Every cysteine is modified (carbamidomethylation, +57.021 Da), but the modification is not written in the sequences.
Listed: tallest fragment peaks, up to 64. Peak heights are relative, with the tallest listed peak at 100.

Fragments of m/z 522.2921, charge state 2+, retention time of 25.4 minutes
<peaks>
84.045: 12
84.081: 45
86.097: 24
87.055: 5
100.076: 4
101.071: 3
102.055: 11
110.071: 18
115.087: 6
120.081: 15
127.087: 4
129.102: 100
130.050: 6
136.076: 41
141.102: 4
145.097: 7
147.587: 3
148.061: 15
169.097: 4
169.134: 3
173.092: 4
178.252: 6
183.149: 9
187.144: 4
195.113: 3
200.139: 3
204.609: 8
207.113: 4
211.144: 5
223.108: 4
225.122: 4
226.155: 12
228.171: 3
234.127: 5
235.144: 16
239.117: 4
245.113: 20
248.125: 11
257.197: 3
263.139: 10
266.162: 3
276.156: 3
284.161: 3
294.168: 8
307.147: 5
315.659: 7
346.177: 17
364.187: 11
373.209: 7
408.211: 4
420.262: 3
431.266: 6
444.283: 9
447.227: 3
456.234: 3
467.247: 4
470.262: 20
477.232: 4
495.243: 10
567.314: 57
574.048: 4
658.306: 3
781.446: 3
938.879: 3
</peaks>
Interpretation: VYTIPPPKE (99%)
PTMs: none
Elemental formula: C50H78N10O14
Calculated monoisotopic mass: 1042.5699 Da
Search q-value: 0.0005
Neutral mass: 1042.570 Da
Termini: one end was not made by the enzyme
Order not shown by the fragments: V1-Y2
Assignments:
567.314  y5
84.081  imm K-NH3
136.076  imm Y
86.097  imm L/I
470.262  y4
346.177  b3-H2O
235.144  a2
148.061  y1
84.045  imm E-H2O
364.187  b3
102.055  imm E
263.139  b2
373.209  y3
130.050  y1-H2O
284.161  y5++
781.446  y7
276.156  y2
420.262  int PPPK

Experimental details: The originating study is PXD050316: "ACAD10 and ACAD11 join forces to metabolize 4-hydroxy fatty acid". The material is from Homo sapiens. Conditions of this sample: material: cell lysate affinity pull-down; extract: anti-HA pull-down. Protease for the digest: Glu-C. Instrument: Orbitrap Fusion Lumos, HCD.